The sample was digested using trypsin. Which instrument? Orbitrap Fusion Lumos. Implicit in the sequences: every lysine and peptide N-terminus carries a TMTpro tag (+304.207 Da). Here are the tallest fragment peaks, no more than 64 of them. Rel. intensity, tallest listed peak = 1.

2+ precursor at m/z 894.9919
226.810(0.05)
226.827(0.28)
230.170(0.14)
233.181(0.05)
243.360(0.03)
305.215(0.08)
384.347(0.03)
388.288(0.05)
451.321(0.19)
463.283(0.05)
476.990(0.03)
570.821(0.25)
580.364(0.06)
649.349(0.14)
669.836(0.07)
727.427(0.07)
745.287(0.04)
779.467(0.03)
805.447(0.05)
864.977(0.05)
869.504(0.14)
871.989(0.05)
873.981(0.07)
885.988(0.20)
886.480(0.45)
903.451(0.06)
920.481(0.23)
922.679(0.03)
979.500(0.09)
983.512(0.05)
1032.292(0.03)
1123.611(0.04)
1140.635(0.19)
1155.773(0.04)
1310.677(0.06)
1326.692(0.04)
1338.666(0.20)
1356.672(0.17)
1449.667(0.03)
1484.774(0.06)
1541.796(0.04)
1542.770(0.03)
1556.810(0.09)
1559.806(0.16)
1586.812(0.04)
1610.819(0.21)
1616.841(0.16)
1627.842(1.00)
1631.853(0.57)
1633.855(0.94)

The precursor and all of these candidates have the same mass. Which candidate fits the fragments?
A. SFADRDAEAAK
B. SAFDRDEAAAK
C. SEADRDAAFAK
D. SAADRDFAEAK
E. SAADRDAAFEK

Result: E, SAADRDAAFEK. b and y ions with a match: 3 for A, 5 for B, 3 for C, 11 for D and 13 for E.

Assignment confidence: very high
Peak identities:
prec-17^2	886.48
y7^2	570.82
b6	920.48
prec-18^2	885.99
b10	1338.67
y1	451.32
y7	1140.64
y5	869.50
b4	649.35
intact tag	305.22
y3	727.43
b10^2	669.84
b6-17	903.45
y2	580.36
b5	805.45
b2	463.28
y9	1326.69
y7-17	1123.61